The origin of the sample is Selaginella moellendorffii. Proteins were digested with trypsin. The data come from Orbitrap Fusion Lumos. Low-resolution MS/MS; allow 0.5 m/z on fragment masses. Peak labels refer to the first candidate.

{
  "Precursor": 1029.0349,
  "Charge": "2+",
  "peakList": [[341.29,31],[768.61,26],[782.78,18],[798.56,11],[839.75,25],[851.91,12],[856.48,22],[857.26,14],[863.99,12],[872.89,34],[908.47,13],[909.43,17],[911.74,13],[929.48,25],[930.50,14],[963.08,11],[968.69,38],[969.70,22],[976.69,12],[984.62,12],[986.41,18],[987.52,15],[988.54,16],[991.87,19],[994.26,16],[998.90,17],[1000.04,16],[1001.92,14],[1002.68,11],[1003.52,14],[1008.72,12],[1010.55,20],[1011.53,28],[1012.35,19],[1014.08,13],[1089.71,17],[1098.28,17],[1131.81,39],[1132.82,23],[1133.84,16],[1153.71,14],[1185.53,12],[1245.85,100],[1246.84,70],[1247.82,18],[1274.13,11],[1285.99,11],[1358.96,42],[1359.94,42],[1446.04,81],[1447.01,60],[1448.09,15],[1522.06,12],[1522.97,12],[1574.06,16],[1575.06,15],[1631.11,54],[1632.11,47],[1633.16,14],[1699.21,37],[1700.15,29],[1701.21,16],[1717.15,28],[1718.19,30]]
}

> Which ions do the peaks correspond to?
341.29 = y3, 768.61 = y6, 839.75 = y7, 872.89 = y15++, 968.69 = y8, 969.70 = y8 M+1, 1089.71 = b10, 1131.81 = y9, 1132.82 = y9 M+1, 1245.85 = y10, 1246.84 = y10 M+1, 1358.96 = y11, 1359.94 = y11 M+1, 1446.04 = y12, 1447.01 = y12 M+1, 1574.06 = y13, 1575.06 = y13 M+1, 1631.11 = y14, 1632.11 = y14 M+1, 1717.15 = b15, 1718.19 = b15 M+1

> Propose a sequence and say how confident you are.
* LSILGQSINYEAYTYPPK	high, 99%

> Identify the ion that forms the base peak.
Ion: y10. m/z: 1245.85. Corresponds to the last 10 residues (NYEAYTYPPK), charge 1+.